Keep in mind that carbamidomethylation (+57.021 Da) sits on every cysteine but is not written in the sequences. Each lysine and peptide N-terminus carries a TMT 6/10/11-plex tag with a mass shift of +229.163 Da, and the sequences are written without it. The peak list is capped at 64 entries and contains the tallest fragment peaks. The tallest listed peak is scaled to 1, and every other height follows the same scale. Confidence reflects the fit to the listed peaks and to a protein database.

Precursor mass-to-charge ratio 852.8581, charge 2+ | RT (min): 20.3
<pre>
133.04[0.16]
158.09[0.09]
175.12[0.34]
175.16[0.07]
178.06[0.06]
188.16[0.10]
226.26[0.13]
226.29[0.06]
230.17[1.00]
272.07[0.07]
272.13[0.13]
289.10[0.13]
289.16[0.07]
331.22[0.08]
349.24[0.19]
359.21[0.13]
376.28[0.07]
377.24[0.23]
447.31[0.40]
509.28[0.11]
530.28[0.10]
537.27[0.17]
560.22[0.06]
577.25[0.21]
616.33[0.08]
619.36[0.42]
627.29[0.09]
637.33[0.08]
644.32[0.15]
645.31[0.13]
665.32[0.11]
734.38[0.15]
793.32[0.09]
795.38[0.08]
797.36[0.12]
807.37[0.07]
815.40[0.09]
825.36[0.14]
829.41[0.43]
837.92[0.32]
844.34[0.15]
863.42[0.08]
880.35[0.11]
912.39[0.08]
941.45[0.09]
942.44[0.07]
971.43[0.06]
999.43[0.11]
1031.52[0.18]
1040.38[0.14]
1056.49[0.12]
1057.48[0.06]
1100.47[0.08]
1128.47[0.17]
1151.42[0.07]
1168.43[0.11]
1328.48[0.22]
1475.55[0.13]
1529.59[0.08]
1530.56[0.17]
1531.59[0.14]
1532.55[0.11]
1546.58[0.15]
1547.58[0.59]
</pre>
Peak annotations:
175.12: y(1) +R
289.16: y(2) +N
577.25: y(4) +CQ
793.32: y(6) +SE
880.35: y(7) +S
1040.38: y(8) +C
1168.43: y(9) +Q
1328.48: y(10) +C
377.24: b(1) +F
537.27: b(2) +C
665.32: b(3) +Q
825.36: b(4) +C
912.39: b(5) +S
999.43: b(6) +S
1128.47: b(7) +E
158.09: y(1)-NH3
272.13: y(2)-NH3
560.22: y(4)-NH3
1151.42: y(9)-NH3
349.24: a(1)
509.28: a(2)
637.33: a(3)
797.36: a(4)
971.43: a(6)
1100.47: a(7)
844.34: parent-NH3 2+
133.04: immonium C(cam)
230.17: whole tag
Call: FCQCSSECQNR
Assignment confidence: 99%
Precursor mass error: -0.0 ppm
Share of listed intensity explained: 46%
Cleavages seen: 9 of 10
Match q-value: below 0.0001
Organism: Homo sapiens
Residues whose order the peaks leave open: C8-Q9

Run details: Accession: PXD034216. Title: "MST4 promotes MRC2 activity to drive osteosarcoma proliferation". The biological source of the sample is Homo sapiens. Protease: trypsin. Tandem mass spectra were obtained on Orbitrap Fusion by means of HCD fragmentation.